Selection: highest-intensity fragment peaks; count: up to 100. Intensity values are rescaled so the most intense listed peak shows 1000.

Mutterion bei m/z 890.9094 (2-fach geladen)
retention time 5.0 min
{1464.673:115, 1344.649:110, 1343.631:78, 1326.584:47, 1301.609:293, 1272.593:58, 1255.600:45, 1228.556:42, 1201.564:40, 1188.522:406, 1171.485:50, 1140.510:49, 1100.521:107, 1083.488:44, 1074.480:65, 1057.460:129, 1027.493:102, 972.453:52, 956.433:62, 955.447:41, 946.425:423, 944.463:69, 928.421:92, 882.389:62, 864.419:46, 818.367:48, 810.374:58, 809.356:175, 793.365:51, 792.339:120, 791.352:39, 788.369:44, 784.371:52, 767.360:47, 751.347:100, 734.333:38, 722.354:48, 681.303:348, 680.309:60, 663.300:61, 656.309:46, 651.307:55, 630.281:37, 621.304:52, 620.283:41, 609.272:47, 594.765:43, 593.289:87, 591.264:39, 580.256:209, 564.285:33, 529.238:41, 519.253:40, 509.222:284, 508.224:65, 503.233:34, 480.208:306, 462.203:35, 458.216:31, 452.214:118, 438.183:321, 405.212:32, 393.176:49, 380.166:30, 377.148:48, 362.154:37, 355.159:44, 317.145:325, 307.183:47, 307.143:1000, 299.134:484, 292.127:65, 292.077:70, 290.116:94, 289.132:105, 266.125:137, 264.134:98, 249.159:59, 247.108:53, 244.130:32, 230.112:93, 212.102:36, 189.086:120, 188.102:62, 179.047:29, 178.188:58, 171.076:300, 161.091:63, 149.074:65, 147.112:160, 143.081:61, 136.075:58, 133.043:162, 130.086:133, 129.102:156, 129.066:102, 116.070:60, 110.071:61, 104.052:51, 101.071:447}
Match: STQYLNQHQTAAMC[Carbamidomethyl]K, probability 0.99
Calculated monoisotopic mass: 1779.8032 Da; Explained intensity: 81%; Neutral mass: 1779.804 Da
Peak assignments:
| m/z | ion |
|---|---|
| 101.071 | imm. Q |
| 104.052 | imm. M |
| 110.071 | imm. H |
| 129.102 | y1-H2O |
| 130.086 | y1-NH3 |
| 133.043 | imm. C(cam) |
| 136.075 | imm. Y |
| 143.081 | internal AA |
| 147.112 | y1 |
| 161.091 | a2 |
| 171.076 | b2-H2O |
| 189.086 | b2 |
| 212.102 | internal TQ-H2O |
| 230.112 | internal TQ |
| 244.130 | internal TAA |
| 264.134 | internal QY-CO |
| 266.125 | internal QH |
| 289.132 | y2-H2O |
| 290.116 | y2-NH3 |
| 292.077 | internal MC[Carbamidomethyl] |
| 292.127 | internal QY |
| 299.134 | b3-H2O |
| 307.143 | y2 |
| 317.145 | b3 |
| 380.166 | internal NQH |
| 393.176 | internal TQY |
| 405.212 | internal QYL |
| 438.183 | y3 |
| 452.214 | a4 |
| 462.203 | b4-H2O |
| 480.208 | b4 |
| 508.224 | internal NQHQ |
| 509.222 | y4 |
| 519.253 | internal QYLN |
| 580.256 | y5 |
| 593.289 | b5 |
| 594.765 | y10++ |
| 651.307 | y11++ |
| 663.300 | y6-H2O |
| 681.303 | y6 |
| 791.352 | y7-H2O |
| 792.339 | y7-NH3 |
| 809.356 | y7 |
| 818.367 | b7-NH3 |
| 882.389 | p-NH3++ |
| 928.421 | y8-H2O |
| 944.463 | a8 |
| 946.425 | y8 |
| 972.453 | b8 |
| 1057.460 | y9-NH3 |
| 1074.480 | y9 |
| 1083.488 | b9-NH3 |
| 1100.521 | b9 |
| 1171.485 | y10-NH3 |
| 1188.522 | y10 |
| 1201.564 | b10 |
| 1272.593 | b11 |
| 1301.609 | y11 |
| 1343.631 | b12 |
| 1464.673 | y12 |

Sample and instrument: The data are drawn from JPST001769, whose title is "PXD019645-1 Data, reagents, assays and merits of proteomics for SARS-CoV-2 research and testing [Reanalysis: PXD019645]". The proteins underwent trypsin digestion. Note that the instrument was Orbitrap Fusion Lumos.